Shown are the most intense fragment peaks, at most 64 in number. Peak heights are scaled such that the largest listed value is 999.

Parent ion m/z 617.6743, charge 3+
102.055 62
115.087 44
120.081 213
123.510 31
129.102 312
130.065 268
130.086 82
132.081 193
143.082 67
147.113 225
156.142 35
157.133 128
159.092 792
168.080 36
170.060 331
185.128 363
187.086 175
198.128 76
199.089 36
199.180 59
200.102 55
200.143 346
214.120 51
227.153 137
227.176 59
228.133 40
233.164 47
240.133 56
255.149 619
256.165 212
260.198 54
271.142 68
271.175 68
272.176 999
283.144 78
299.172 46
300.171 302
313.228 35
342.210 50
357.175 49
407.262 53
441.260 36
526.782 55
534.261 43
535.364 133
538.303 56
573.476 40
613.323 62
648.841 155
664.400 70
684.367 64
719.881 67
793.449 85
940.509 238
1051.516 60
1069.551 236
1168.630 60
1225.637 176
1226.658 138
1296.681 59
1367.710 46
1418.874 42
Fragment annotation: imm(E) = 102.055, internal-AA-CO = 115.087, imm(F) = 120.081, y_1-H2O = 129.102, y_1-NH3 = 130.086, internal-AA = 143.082, y_1 = 147.113, internal-LA-CO = 157.133, imm(W) = 159.092, internal-LA = 185.128, internal-LL-CO = 199.180, internal-AAG = 200.102, internal-AAA = 214.120, internal-LL = 227.176, internal-AGV = 228.133, internal-LAA = 256.165, y_2 = 260.198, a_2 = 272.176, internal-AAGV = 299.172, b_2 = 300.171, internal-AGVE = 357.175, y_3 = 407.262, y_4 = 535.364, y_10 2+ = 613.323, y_11 2+ = 648.841, y_5 = 664.400, y_12 2+ = 684.367, y_13 2+ = 719.881, y_6 = 793.449, y_7 = 940.509, y_8 = 1069.551, y_9 = 1168.630, y_10 = 1225.637, y_11 = 1296.681, y_12 = 1367.710
Assignment: WLLAAAGVEFEEKFIK - firm, 99%
Calculated mass: 1849.9978 Da | Error: +1.8 ppm | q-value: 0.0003 | Observed mass: 1850.001 Da | Stretches of unproven order: W1-L2

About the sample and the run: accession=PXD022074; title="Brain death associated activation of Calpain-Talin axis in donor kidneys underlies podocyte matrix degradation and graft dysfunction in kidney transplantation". This sample is of Homo sapiens origin. Recorded for this sample: run type: fraction series; material: kidney cortex biopsy, pooled; fraction: gel slice 19. Digestion enzyme: trypsin. Instrument of acquisition: Q Exactive HF.